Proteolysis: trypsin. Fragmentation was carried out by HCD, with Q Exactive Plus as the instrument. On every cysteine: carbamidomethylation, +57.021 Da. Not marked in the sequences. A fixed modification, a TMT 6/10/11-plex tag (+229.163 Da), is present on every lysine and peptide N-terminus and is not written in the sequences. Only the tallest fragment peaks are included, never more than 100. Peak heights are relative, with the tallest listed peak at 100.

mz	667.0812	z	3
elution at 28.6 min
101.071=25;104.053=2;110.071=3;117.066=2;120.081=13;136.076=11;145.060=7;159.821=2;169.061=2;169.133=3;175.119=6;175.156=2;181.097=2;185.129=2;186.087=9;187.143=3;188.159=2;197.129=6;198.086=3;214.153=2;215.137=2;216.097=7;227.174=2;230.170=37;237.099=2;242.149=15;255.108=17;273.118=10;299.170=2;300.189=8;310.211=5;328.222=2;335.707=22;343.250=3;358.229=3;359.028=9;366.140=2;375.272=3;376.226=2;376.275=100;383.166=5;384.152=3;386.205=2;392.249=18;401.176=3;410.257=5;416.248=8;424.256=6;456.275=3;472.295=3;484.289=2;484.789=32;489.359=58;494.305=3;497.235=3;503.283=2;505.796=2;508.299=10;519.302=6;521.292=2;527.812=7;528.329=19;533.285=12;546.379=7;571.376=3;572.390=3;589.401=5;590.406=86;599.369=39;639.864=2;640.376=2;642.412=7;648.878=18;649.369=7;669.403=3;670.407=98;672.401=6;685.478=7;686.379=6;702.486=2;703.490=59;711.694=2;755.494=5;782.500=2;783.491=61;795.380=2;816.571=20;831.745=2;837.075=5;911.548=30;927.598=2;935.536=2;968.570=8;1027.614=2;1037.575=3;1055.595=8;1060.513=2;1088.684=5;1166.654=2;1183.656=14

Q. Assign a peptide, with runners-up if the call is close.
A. LGQAALQGSQLLTLK [0.99]

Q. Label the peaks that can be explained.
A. 376.275 y1+, 489.359 y2+, 590.406 y3+, 703.490 y4+, 816.571 y5+, 1088.684 y8+, 343.250 b1+, 528.329 b3+, 599.369 b4+, 670.407 b5+, 783.491 b6+, 911.548 b7+, 968.570 b8+, 1055.595 b9+, 1183.656 b10+, 572.390 y3-H2O+, 685.478 y4-H2O+, 927.598 y6-NH3+, 571.376 a4+, 642.412 a5+, 755.494 a6+, 117.066 GS-CO internal, 145.060 GS internal, 185.129 AL internal, 186.087 GQ internal, 187.143 LT-CO internal, 197.129 LT-H2O internal, 198.086 SQ-H2O internal, 214.153 LQ-CO internal, 215.137 LT internal, 216.097 SQ internal, 227.174 LL internal, 242.149 LQ internal, 255.108 QGS-H2O internal, 273.118 QGS internal, 299.170 LQG internal, 310.211 LLT-H2O internal, 328.222 LLT internal, 386.205 LQGS internal, 401.176 QGSQ internal, 101.071 immonium Q, 230.170 cleaved tag

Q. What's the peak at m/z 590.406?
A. The peak at m/z 590.406 is the ion y3+, which here means the last 3 residues (TLK), charge 1+.

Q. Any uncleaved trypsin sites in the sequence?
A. The peptide contains none.

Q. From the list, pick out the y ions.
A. y1, y2, y3, y4, y5 and y8.